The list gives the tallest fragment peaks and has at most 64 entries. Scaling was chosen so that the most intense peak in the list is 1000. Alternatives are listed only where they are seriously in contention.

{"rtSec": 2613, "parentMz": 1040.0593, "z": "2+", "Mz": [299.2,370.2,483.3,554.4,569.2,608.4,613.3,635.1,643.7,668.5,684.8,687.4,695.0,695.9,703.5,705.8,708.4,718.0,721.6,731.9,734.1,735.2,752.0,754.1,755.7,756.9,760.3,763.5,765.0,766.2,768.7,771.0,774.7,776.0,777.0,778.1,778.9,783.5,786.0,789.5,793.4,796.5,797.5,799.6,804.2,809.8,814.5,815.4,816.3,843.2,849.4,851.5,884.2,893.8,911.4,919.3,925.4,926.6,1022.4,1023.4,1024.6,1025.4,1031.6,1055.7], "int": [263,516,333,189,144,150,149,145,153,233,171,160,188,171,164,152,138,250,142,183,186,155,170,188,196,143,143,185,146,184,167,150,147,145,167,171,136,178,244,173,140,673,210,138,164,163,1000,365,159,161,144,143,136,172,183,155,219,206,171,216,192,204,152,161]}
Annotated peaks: y8+ at 814.5, y8-H2O+ at 796.5, b4+ at 370.2, y8+ M+1 at 815.4, b5+ at 483.3, b3+ at 299.2, b6+ at 554.4, y14++ at 763.5, b9+ at 911.4, y10+ at 1055.7
Ranked matches:
1. (carb)-AIAALAENNLLQPGEEVGVK (35%)
2. something unlisted (65%)

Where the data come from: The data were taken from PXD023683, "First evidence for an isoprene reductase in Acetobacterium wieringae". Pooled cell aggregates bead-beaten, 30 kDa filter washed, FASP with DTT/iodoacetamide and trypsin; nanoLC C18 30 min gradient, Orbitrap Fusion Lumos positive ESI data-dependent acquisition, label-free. Sample details: organism: enrichment culture (Acetobacterium wieringae and Comamonas sp.); material: cells; medium: H2/bicarbonate minimal medium; treatment: no isoprene; time: 10 days. Digestion protease: trypsin. Acquisition details: instrument Orbitrap Fusion Lumos, fragmentation HCD. Expect fragment mass errors of up to 0.5 m/z.